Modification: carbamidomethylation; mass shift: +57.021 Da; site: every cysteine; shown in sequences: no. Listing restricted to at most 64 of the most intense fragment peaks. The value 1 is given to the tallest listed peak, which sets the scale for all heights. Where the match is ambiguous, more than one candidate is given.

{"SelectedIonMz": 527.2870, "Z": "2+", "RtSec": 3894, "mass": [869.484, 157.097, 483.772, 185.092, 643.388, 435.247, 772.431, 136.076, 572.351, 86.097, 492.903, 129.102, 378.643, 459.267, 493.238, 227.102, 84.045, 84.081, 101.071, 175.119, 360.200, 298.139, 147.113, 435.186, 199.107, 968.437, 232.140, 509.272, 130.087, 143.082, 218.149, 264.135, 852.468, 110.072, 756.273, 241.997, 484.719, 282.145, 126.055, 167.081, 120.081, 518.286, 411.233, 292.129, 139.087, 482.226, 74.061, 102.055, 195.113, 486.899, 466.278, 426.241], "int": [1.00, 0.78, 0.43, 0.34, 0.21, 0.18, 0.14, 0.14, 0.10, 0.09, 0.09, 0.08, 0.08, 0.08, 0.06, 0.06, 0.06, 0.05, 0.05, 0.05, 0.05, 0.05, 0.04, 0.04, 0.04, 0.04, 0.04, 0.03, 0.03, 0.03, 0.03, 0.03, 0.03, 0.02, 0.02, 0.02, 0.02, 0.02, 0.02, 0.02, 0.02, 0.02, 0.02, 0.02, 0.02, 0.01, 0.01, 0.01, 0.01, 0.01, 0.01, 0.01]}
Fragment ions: 175.119 is y1, 232.140 is y2, 360.200 is y3, 459.267 is y4, 572.351 is y5, 643.388 is y6, 772.431 is y7, 869.484 is y8, 435.247 is y8++, 483.772 is y9++, 185.092 is b2, 282.145 is b3, 482.226 is b5, 426.241 is y8-H2O++, 167.081 is b2-H2O, 264.135 is b3-H2O, 157.097 is a2, 518.286 is prec-H2O++, 195.113 is internal PP, 199.107 is internal PE-CO, 227.102 is internal PE, 298.139 is internal PEA, 84.045 is immonium E-H2O, 86.097 is immonium L/I, 101.071 is immonium Q, 102.055 is immonium E
Putative peptide: SPPEALVQGR (prob. 0.99)
Modified residues: none; Chemical formula: C45H76N14O15; Calculated monoisotopic mass: 1052.5615 Da; Share of listed intensity explained: 79%; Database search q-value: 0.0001; Protein match: LIM domain and actin-binding protein 1 (LIMA1, Q9UHB6); Organism: Homo sapiens; Order not shown by the fragments: none

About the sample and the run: organism=Homo sapiens. The sample: strain: MiaPaCa-2; material: cell lysate immunoprecipitate; genotype: GFP-NUPR1 overexpression; treatment: control (complete DMEM); time: 24 h; extract: anti-GFP immunoprecipitation (GFP-Trap). Protein digestion was performed with trypsin. The instrument was Q Exactive Plus, and the fragmentation method was HCD.